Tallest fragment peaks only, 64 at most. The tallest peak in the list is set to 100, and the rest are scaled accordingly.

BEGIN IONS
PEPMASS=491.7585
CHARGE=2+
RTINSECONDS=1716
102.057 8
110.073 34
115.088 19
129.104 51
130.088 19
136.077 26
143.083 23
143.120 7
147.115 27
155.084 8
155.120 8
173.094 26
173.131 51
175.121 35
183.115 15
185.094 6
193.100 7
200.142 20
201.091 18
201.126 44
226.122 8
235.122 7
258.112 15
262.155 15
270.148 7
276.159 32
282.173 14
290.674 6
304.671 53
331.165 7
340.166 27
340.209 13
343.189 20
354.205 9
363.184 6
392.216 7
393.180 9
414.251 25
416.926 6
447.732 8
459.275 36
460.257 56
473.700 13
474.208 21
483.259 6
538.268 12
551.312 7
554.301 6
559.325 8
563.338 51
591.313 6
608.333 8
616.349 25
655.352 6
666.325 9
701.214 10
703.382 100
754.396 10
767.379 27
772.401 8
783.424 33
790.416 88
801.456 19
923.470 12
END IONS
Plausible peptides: {"AAANTTLPHS": "45%"}
Identified fragments: H immonium at 110.073, a2 at 115.088, b2 at 143.083, y3 at 340.166, y5 at 554.301, y6 at 655.352

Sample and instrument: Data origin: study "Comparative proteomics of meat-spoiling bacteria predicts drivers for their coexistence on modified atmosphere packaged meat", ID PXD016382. Experimental condition: material: bacterial cells; medium: meat simulation medium; time: exponential growth phase. Digestion: trypsin. Measured on Q Exactive HF-X (HCD).